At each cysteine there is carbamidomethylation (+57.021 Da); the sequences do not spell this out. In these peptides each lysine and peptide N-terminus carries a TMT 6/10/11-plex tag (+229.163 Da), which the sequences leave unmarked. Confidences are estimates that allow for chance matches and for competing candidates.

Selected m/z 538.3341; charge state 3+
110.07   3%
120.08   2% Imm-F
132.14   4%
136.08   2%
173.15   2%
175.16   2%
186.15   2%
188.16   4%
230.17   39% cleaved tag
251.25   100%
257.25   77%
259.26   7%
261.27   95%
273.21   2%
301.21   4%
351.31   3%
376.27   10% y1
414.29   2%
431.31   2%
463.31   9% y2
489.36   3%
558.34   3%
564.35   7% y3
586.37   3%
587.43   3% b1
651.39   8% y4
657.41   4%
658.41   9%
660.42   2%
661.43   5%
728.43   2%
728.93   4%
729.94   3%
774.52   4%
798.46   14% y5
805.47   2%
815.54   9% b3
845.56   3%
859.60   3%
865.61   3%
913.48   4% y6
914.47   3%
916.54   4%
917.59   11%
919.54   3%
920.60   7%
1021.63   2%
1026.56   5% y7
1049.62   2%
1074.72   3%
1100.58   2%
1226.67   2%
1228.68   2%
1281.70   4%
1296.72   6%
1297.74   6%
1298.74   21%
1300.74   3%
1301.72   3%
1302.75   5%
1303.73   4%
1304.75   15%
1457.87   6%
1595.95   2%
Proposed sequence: KLDFSTSK (probable)
Molecular formula: C65[13C]12H128N13[15N]3O20
Precursor mass error: +0.0 ppm
Intensity explained: 19%
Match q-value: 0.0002
Protein: Coatomer subunit alpha (MGAL_10B085042, A0A8B6EAM9)
Organism: Mytilus galloprovincialis
Precursor neutral mass: 1611.980 Da
Residues the ladder does not order: none

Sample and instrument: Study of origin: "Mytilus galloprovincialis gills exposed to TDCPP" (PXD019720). organism=Mytilus galloprovincialis. Conditions of this sample: run type: fraction series; material: gills; mixed conditions: control, solvent control (acetone) and TDCPP 10 µg/L at 7 and 28 days; extract: high pH reversed-phase peptide fraction; fraction: fraction 7. Digested with trypsin. Mass spectrometer used: LTQ Orbitrap Elite.